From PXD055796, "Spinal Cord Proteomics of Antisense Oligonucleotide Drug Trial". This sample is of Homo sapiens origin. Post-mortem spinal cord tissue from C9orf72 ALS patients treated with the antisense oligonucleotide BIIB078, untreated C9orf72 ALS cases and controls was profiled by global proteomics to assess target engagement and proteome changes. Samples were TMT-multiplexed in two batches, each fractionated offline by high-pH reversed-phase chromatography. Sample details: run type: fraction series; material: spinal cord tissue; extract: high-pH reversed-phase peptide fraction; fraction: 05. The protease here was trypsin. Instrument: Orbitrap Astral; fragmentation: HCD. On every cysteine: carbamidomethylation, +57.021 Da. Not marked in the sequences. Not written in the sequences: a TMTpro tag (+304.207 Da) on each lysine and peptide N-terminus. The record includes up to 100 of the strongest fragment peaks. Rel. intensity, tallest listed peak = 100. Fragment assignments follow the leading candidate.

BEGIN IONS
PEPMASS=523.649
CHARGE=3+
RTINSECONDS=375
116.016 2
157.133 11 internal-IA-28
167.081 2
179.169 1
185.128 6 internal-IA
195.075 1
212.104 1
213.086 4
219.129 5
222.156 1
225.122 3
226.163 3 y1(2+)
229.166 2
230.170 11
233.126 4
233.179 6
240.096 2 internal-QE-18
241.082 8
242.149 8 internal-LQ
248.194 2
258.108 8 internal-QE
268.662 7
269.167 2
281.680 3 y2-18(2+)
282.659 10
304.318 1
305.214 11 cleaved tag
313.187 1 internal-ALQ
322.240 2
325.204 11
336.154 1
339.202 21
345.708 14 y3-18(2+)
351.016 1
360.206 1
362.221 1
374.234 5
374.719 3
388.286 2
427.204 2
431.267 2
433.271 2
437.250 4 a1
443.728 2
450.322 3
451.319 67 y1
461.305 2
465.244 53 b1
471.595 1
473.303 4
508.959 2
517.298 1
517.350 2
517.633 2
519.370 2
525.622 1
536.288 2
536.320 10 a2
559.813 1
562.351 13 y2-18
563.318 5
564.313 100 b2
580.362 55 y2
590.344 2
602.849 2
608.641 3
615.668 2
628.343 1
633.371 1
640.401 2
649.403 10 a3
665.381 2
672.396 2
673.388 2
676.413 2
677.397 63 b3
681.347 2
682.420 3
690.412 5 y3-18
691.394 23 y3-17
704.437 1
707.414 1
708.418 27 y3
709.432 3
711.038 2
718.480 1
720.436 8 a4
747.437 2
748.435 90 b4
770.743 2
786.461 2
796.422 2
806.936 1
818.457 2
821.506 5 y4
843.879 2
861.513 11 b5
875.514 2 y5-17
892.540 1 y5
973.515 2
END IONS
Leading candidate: CVIALQEK
P(correct): 99%
PTMs: only the fixed ones
Formula: C57[13C]14H123N13[15N]4O19S
Explained intensity: 75%
Bonds covered: 7 of 7
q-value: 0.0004
Source protein: Catenin alpha-1 (CTNNA1, P35221)
Position in protein: 526-533
Taxon: Homo sapiens
Precursor neutral mass: 1567.925 Da